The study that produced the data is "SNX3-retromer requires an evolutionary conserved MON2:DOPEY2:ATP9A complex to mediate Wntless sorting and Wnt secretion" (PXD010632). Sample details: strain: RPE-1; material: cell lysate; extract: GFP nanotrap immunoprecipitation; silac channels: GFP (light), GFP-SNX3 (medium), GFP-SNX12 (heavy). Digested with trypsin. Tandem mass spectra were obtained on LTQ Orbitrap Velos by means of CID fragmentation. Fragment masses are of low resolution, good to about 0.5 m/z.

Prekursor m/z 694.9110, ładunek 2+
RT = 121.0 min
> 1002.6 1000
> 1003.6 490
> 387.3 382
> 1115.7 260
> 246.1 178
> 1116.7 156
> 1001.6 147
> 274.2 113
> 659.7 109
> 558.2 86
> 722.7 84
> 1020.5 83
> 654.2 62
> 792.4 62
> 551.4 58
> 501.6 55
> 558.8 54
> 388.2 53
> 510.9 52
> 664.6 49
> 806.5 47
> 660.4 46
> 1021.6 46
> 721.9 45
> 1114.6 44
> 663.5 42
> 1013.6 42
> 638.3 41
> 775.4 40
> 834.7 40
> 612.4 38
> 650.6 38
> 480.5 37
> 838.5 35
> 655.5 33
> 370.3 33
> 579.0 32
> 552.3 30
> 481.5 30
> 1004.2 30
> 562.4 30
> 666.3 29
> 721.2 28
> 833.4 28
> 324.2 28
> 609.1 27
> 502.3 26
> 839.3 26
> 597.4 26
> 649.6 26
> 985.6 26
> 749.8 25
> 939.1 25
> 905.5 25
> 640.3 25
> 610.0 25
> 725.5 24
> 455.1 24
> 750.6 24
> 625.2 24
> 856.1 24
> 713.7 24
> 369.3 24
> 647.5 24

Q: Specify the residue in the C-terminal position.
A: Lysine, written K.

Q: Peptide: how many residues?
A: 12 residues in total.

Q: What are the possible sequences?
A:
* C[+57.0215]LLPLQLALESK[+4.0251] 99%

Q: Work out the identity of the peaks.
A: 246.1 = a(2)+, 274.2 = b(2)+, 369.3 = b(3)-H2O+, 387.3 = b(3)+, 388.2 = b(3)+ 13C, 480.5 = y(4)+, 551.4 = y(5)+, 558.2 = y(10)++, 597.4 = b(5)+, 664.6 = y(6)+, 725.5 = b(6)+, 792.4 = y(7)+, 838.5 = b(7)+, 905.5 = y(8)+, 985.6 = y(9)-NH3+, 1002.6 = y(9)+, 1003.6 = y(9)+ 13C, 1115.7 = y(10)+, 1116.7 = y(10)+ 13C